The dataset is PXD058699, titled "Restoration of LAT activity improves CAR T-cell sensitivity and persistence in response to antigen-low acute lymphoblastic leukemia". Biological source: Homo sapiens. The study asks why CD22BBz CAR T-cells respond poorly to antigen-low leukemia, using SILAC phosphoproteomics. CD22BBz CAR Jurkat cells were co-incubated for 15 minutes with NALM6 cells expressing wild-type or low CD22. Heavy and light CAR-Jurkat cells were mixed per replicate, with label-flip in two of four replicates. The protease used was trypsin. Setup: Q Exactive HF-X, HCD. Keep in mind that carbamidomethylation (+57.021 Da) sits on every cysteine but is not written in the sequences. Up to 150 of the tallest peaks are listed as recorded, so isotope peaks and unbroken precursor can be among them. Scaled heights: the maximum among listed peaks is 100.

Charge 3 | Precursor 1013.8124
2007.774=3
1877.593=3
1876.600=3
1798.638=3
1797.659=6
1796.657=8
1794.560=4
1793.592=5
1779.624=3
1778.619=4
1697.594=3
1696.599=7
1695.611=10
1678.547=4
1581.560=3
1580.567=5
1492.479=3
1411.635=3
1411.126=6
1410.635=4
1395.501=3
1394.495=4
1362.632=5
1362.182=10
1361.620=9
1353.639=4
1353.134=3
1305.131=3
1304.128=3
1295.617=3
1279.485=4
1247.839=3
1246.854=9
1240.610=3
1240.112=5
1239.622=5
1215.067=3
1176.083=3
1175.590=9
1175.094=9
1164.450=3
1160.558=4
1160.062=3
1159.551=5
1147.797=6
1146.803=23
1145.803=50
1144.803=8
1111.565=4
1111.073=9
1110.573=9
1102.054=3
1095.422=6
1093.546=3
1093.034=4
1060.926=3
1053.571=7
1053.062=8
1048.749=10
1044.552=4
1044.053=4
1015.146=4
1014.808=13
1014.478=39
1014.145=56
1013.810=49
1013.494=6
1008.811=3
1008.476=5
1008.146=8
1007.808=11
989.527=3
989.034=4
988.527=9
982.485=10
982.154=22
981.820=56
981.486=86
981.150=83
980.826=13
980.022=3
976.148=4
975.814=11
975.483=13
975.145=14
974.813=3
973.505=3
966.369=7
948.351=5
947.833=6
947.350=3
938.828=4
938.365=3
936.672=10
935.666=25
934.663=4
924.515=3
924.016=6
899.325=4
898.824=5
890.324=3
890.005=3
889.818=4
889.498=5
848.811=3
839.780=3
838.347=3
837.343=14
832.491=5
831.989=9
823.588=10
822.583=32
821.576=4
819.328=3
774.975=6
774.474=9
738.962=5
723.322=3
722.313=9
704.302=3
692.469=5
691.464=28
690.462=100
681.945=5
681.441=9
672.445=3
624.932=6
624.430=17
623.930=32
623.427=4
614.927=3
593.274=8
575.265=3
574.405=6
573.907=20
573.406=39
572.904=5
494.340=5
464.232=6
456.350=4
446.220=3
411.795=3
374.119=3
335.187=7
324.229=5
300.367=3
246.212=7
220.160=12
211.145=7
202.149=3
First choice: SK[+4.0251]DEEEDEES[+79.9663]DDADDTPILK[+4.0251]PVSLLR[+6.0201], probability 99%
Mods: a SILAC label on K2, phosphorylation on S10, a SILAC label on K20 and a heavy SILAC label on R26 | Calculated mass: 3038.4040 Da | Precursor error: +3.7 ppm | Bonds covered: 19 of 25 | Organism: Homo sapiens | Observed mass: 3038.415 Da | Order not fixed by the main ion series: S1-K2, P21-V22, S23-R26
Annotation:
m/z 494.340: y4
m/z 690.462: y6
m/z 822.583: y7
m/z 411.795: y7++
m/z 935.666: y8
m/z 1048.749: y9
m/z 1145.803: y10
m/z 573.406: y10++
m/z 1246.854: y11
m/z 623.930: y11++
m/z 681.441: y12++
m/z 738.962: y13++
m/z 774.474: y14++
m/z 831.989: y15++
m/z 889.498: y16++
m/z 1102.054: y19++
m/z 1159.551: y20++
m/z 1353.134: y23++
m/z 1410.635: y24++
m/z 220.160: b2
m/z 335.187: b3
m/z 464.232: b4
m/z 593.274: b5
m/z 722.313: b6
m/z 837.343: b7
m/z 1095.422: b9
m/z 1492.479: b12
m/z 1678.547: b14
m/z 839.780: b14++
m/z 672.445: y6-H2O
m/z 614.927: y11-H2O++
m/z 924.016: y17-H3PO4++
m/z 988.527: y18-H3PO4++
m/z 1053.062: y19-H3PO4++
m/z 1093.034: y19-H2O++
m/z 1110.573: y20-H3PO4++
m/z 1175.094: y21-H3PO4++
m/z 1215.067: y21-H2O++
m/z 1239.622: y22-H3PO4++
m/z 1304.128: y23-H3PO4++
m/z 202.149: b2-H2O
m/z 446.220: b4-H2O
m/z 575.265: b5-H2O
m/z 704.302: b6-H2O
m/z 819.328: b7-H2O
m/z 1164.450: b10-H3PO4
m/z 1279.485: b11-H3PO4
m/z 1394.495: b12-H3PO4
m/z 1580.567: b14-H3PO4
m/z 1695.611: b15-H3PO4
m/z 1796.657: b16-H3PO4
m/z 1876.600: b16-H2O
m/z 898.824: b16-H3PO4++
m/z 947.350: b17-H3PO4++
m/z 981.150: prec-H3PO4+++
m/z 1007.808: prec-H2O+++
m/z 1013.810: prec+++
m/z 211.145: internal PI
m/z 246.212: internal LK[+4.0251]
m/z 324.229: internal PIL
m/z 374.119: internal DEE
m/z 456.350: internal PILK[+4.0251]
m/z 573.907: y10++ M+1
m/z 574.405: y10++ M+2
m/z 624.430: y11++ M+1
m/z 624.932: y11++ M+2
m/z 681.945: y12++ M+1
m/z 691.464: y6 M+1
m/z 692.469: y6 M+2
m/z 723.322: b6 M+1
m/z 774.975: y14++ M+1
m/z 823.588: y7 M+1
m/z 832.491: y15++ M+1
m/z 838.347: b7 M+1
m/z 890.005: y16++ M+1
m/z 899.325: b16-H3PO4++ M+1
m/z 924.515: y17-H3PO4++ M+1
m/z 936.672: y8 M+1
m/z 981.486: prec-H3PO4+++ M+1
m/z 981.820: prec-H3PO4+++ M+2
m/z 982.154: prec-H3PO4+++ M+3
m/z 989.034: y18-H3PO4++ M+1
m/z 989.527: y18-H3PO4++ M+2
m/z 1008.146: prec-H2O+++ M+1
m/z 1008.476: prec-H2O+++ M+2
m/z 1008.811: prec-H2O+++ M+3
m/z 1014.145: prec+++ M+1
m/z 1014.478: prec+++ M+2
m/z 1014.808: prec+++ M+3
m/z 1053.571: y19-H3PO4++ M+1
m/z 1111.073: y20-H3PO4++ M+1
m/z 1111.565: y20-H3PO4++ M+2
m/z 1146.803: y10 M+1
m/z 1147.797: y10 M+2
m/z 1160.062: y20++ M+1
m/z 1160.558: y20++ M+2
m/z 1175.590: y21-H3PO4++ M+1
m/z 1176.083: y21-H3PO4++ M+2
m/z 1353.639: y23++ M+1
m/z 1395.501: b12-H3PO4 M+1
m/z 1411.126: y24++ M+1
m/z 1411.635: y24++ M+2
m/z 1581.560: b14-H3PO4 M+1
m/z 1797.659: b16-H3PO4 M+1
m/z 1877.593: b16-H2O M+1